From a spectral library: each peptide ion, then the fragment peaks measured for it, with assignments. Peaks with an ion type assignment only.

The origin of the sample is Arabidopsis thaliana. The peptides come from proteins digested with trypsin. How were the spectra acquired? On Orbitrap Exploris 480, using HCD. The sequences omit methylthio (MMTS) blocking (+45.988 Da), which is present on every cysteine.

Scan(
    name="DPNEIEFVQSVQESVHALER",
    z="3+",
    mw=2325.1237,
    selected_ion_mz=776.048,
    mz=np.array([120.082,175.120,185.093,213.088,456.175,625.344,683.348,698.300,811.444,940.484,1068.551,1167.627,1254.655,1382.699]),
    y=np.array([585,352,383,398,807,643,359,388,949,471,999,278,698,327]),
    ann=["imm. F","y1+","a2+","b2+","b4+","y5+","y12-NH3++","b6+","y7+","y8+","y9+","y10+","y11+","y12+"]
)
Confidence: near certain, 99%

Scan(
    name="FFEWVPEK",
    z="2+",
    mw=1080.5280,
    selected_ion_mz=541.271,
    mz=np.array([120.081,129.103,130.087,147.113,159.092,197.130,199.108,227.104,249.125,258.146,267.150,276.156,277.120,288.136,295.145,298.120,316.131,326.174,355.199,373.209,415.197,424.190,463.198,472.279,658.359,769.394,787.401,934.470]),
    y=np.array([999,58,37,107,46,15,28,88,41,33,371,47,42,23,83,20,37,11,29,703,17,28,45,82,59,32,121,46]),
    ann=["imm. F","y1-H2O+","y1-NH3+","y1+","imm. W","int. VP","int. PE-CO","int. PE","int. FE-CO","y2-H2O+","a2+","y2+","int. FE","int. EW-CO","b2+","int. EW-H2O","int. EW","int. VPE","y3-H2O+","y3+","int. EWV","b3+","int. FEW","y4+","y5+","y6-H2O+","y6+","y7+"]
)
Confidence: near certain, 99%

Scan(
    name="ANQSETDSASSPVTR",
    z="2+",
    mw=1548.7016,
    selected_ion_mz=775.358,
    mz=np.array([158.093,169.061,175.119,186.088,188.103,198.088,199.072,216.098,217.082,243.110,276.167,286.151,297.120,314.146,327.131,345.141,383.168,384.151,401.179,455.263,472.289,512.212,559.321,646.353,673.814,717.390,766.846,786.413,804.422,901.442,919.451,1002.487,1020.497,1131.535,1149.540,1218.563,1236.572,1346.630,1347.610,1364.626]),
    y=np.array([37,96,122,274,36,82,54,89,48,143,84,27,138,232,45,36,65,103,117,64,427,57,276,531,213,386,28,33,703,48,545,88,972,117,638,154,999,32,87,106]),
    ann=["a2+","b2-NH3+","y1+","b2+","int. QS-CO","int. QS-H2O","int. SE-H2O","int. QS","int. SE","int. NQ","y2+","a3+","b3-NH3+","b3+","int. QSE-H2O","int. QSE","b4-H2O+","b4-NH3+","b4+","y4-NH3+","y4+","b5-H2O+","y5+","y6+","y13-H2O++","y7+","prec-NH3++","y8-H2O+","y8+","y9-H2O+","y9+","y10-H2O+","y10+","y11-H2O+","y11+","y12-H2O+","y12+","y13-H2O+","y13-NH3+","y13+"]
)
Confidence: near certain, 99%

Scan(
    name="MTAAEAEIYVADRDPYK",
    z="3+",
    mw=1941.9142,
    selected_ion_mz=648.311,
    mz=np.array([129.103,130.087,136.076,143.082,145.098,147.113,173.093,201.088,205.101,215.086,233.096,233.129,244.130,261.124,272.124,286.123,304.133,310.177,312.119,314.172,330.130,343.162,373.173,401.168,407.230,563.781,620.324,678.361,684.846,720.365,776.379,784.885,793.386,820.404,855.923,864.423,906.447,963.492,1108.551,1109.539,1126.556,1239.641,1368.684,1439.720]),
    y=np.array([215,159,281,205,208,351,295,339,760,473,431,118,145,110,301,390,127,124,64,94,134,121,97,165,787,103,111,198,120,232,89,235,198,434,580,575,306,519,65,67,999,389,229,166]),
    ann=["y1-H2O+","y1-NH3+","imm. Y","int. AA","int. TA-CO","y1+","int. TA","int. AE","a2+","b2-H2O+","b2+","int. PY-CO","int. TAA","int. PY","int. AAE","b3-H2O+","b3+","y2+","int. EAE-H2O","int. AEI","int. EAE","int. AAEA","int. TAAE","int. AEAE","y3+","y9++","y10++","y5+","y11++","y12++","y13-NH3++","y13++","y6+","y14++","y15++","y7+","y16++","y8+","y9-H2O+","y9-NH3+","y9+","y10+","y11+","y12+"]
)
Confidence: near certain, 99%

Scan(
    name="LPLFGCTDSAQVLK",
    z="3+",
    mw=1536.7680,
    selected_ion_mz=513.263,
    mz=np.array([120.081,129.103,130.087,131.082,147.113,159.077,183.150,185.165,199.072,200.104,203.068,211.145,213.161,217.082,228.135,260.198,279.685,287.136,299.173,324.230,358.213,359.267,386.205,402.164,415.235,469.315,470.299,487.324,500.325,528.320,558.363,564.235,645.396,649.323,677.319,742.413,760.348,760.423,843.461,893.395,962.419,1049.471]),
    y=np.array([357,291,363,162,832,104,531,58,72,248,102,595,66,114,101,472,72,285,186,195,138,350,133,119,260,129,346,379,159,246,617,174,999,130,311,224,103,454,76,268,76,101]),
    ann=["imm. F","y1-H2O+","y1-NH3+","int. SA-CO","y1+","int. SA","a2+","int. VL-CO","int. TD-H2O","int. AQ","int. DS","b2+","int. VL","int. TD","int. QV","y2+","y5++","int. SAQ","int. AQV","b3+","int. PLF","y3+","int. SAQV","int. DSAQ","int. PLFG","y4-H2O+","y4-NH3+","y4+","a5+","b5+","y5+","int. PLFGC","y6+","a6+","b6+","y7-H2O+","b7-H2O+","y7+","y8-H2O+","b8+","b9-H2O+","y10-H2O+"]
)
Confidence: near certain, 98%

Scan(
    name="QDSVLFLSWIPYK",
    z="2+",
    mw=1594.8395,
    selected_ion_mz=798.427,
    mz=np.array([120.081,129.103,130.087,136.076,147.113,159.092,216.098,226.084,227.067,233.129,244.093,261.124,261.161,310.178,313.115,331.127,369.191,387.204,407.230,412.186,413.169,520.312,526.254,793.423,906.507,1053.579,1166.665]),
    y=np.array([234,83,84,105,158,143,79,79,81,139,203,135,92,194,164,135,63,82,999,109,143,97,94,186,155,221,202]),
    ann=["imm. F","y1-H2O+","y1-NH3+","imm. Y","y1+","imm. W","a2+","b2-H2O+","b2-NH3+","int. PY-CO","b2+","int. PY","int. LF","y2+","b3-H2O+","b3+","int. LSW-H2O","int. LSW","y3+","b4-H2O+","b4-NH3+","y4+","b5-NH3+","y6+","y7+","y8+","y9+"]
)
Confidence: near certain, 99%